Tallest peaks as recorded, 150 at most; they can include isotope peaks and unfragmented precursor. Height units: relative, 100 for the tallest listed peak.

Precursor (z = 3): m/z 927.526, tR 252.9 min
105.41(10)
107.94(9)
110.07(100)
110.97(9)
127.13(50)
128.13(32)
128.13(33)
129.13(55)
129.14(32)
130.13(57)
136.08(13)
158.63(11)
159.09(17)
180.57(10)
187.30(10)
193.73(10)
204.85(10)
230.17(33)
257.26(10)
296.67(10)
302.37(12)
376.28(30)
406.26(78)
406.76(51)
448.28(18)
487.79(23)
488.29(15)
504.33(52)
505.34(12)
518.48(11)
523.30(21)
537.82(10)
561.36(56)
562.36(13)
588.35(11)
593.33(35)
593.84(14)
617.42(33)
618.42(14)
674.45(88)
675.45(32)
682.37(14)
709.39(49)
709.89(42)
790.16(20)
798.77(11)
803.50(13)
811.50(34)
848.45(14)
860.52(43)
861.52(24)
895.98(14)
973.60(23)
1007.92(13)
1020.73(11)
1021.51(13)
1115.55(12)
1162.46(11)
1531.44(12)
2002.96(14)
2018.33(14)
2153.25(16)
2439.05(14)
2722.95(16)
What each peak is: imm H 110.07 | reporter 127.13 | reporter 128.13 | reporter 128.13 | reporter 129.13 | reporter 129.14 | reporter 130.13 | imm Y 136.08 | imm W 159.09 | cleaved tag 230.17 | y1 376.28 | b5(2+) 406.26 | b5(2+) M+1 406.76 | b2 448.28 | b6(2+) 487.79 | b6(2+) M+1 488.29 | y2 504.33 | y2 M+1 505.34 | b7(2+) 523.30 | b3 561.36 | b3 M+1 562.36 | b9-18(2+) 593.33 | b9-18(2+) M+1 593.84 | y3 617.42 | y3 M+1 618.42 | b4 674.45 | b4 M+1 675.45 | b11(2+) 709.39 | b11(2+) M+1 709.89 | y4 803.50 | b5 811.50 | y5 860.52 | y5 M+1 861.52 | y6 973.60
Proposed sequence: [+229.1629]-FALIHYAGTVDYNILGWLQK[+229.1629]
Confidence: almost certain
Not ruled out: -
Monoisotopic mass: 2779.5467 Da | Intensity explained: 77% | Bonds covered: 13 of 19 | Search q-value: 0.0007 | Neutral mass: 2779.556 Da | Specificity: one end was not made by the enzyme | Residues the ladder does not order: F1-A2, G8-D11, Y12-I14

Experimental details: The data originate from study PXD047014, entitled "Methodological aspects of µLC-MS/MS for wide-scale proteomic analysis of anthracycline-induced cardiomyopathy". Biological source: Oryctolagus cuniculus. LV myocardium lysed in SDC/urea, TCEP/MMTS, acetone precipitation, Lys-C/trypsin digestion, TMT 10-plex labelling and pooling, high-pH reversed-phase fractionation, microflow (HALO C18, 1 mm) or nanoflow LC on Q Exactive Plus, positive mode MS2. The peptides come from proteins digested with trypsin. Fragmented by HCD.